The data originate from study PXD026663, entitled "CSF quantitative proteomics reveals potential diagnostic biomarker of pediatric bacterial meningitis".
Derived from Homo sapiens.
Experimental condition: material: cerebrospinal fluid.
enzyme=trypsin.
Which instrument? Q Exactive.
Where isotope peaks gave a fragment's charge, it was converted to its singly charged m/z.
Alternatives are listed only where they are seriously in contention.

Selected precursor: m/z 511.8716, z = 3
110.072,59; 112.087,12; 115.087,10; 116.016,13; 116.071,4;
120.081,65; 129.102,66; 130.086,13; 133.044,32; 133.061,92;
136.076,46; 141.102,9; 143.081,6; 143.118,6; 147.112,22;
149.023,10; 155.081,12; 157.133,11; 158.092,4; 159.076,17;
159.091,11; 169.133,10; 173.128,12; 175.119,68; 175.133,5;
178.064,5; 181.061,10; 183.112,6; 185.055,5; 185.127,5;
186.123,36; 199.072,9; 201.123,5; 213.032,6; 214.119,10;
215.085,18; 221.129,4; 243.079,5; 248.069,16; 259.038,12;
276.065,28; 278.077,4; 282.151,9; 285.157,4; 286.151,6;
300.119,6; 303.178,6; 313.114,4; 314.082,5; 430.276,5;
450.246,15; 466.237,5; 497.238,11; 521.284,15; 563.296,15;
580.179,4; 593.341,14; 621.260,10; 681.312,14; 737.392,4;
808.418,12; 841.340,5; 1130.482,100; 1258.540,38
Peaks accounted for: none
Best candidate: unknown
Precursor neutral mass: 1532.593 Da